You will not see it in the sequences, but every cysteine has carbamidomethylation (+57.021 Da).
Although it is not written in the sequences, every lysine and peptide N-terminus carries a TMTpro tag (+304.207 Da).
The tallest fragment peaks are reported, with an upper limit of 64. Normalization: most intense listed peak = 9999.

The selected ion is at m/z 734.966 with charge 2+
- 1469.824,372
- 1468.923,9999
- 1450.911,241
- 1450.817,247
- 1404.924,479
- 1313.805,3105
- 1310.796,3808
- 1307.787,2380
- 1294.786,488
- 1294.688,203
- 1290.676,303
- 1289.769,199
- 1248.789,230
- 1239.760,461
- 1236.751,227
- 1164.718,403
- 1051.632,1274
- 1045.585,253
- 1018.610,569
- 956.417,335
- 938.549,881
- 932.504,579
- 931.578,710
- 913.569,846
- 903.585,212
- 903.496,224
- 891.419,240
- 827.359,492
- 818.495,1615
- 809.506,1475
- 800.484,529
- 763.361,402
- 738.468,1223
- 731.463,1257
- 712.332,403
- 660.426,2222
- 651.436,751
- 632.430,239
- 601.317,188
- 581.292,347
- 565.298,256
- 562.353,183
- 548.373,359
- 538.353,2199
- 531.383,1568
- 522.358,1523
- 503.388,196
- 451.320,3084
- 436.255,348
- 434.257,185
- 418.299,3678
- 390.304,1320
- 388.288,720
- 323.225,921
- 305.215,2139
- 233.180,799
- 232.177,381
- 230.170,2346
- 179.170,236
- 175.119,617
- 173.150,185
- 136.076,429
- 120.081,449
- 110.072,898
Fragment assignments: parent+ 1468.92 | b1+ 418.30 | y1+ 451.32 | b3+ 660.43 | y2+ 538.35 | whole tag 305.22 | b5+ 818.50 | b2+ 531.38 | y5+ 809.51 | a1+ 390.30 | y7+ 1051.63 | b4+ 731.46 | y4+ 738.47 | y6+ 938.55 | b6-H2O+ 913.57 | y3+ 651.44 | b6+ 931.58 | b7+ 1018.61 | b5-H2O+ 800.48 | a3+ 632.43 | a6+ 903.59 | a2+ 503.39
Candidates, best first:
#1 LLQ[+0.9840]ASISK | near certain, 99%
Formula: C54[13C]14H119N11[15N]4O19
Calculated monoisotopic mass: 1467.9158 Da
Bonds covered: 7 of 7
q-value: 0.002
Organism: Python bivittatus
Order taken from the database: none

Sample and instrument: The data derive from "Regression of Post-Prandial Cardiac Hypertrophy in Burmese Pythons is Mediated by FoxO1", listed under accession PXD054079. Organism of origin: Python bivittatus. Conditions of this sample: material: heart ventricle tissue; mixed: pooled feeding timepoints (TMT multiplex). Protein digestion was performed with trypsin. The peptides were measured on Q Exactive HF-X. Multiply charged fragments may be listed at their singly charged m/z, since the data were charge-deconvoluted.